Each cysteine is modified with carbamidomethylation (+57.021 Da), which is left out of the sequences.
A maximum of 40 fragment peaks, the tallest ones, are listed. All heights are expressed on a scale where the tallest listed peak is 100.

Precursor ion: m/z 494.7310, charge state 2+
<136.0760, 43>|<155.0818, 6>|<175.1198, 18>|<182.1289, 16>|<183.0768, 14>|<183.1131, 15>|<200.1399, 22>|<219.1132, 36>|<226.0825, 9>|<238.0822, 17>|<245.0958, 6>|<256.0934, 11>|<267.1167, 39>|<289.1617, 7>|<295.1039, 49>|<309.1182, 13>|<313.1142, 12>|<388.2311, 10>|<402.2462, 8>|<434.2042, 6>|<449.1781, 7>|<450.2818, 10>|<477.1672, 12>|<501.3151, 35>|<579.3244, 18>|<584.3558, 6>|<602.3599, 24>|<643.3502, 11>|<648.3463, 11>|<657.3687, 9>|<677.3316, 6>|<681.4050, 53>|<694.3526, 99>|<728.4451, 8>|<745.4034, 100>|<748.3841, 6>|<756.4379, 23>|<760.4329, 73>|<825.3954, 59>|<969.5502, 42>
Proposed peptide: YMDEFKR (very strong)
Calculated mass: 987.4484 Da
Intensity explained: 30%
Bond coverage: 5 of 6
Order taken from the database: F5-K6
Peak assignments: 175.12 y1 | 450.28 y3 | 579.32 y4 | 694.35 y5 | 825.40 y6 | 677.33 y5-NH3 | 267.12 a2 | 136.08 immonium Y

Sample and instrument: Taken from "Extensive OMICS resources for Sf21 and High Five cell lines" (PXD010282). Species in the dataset: Spodoptera frugiperda and Trichoplusia ni. Experimental condition: strain: High Five; material: cells; extract: tryptic peptides, high pH reversed-phase prefractionated; method: MaxQuant Andromeda peak list, HCD FTMS. Proteolysis: trypsin. Where isotope peaks gave a fragment's charge, it was converted to its singly charged m/z.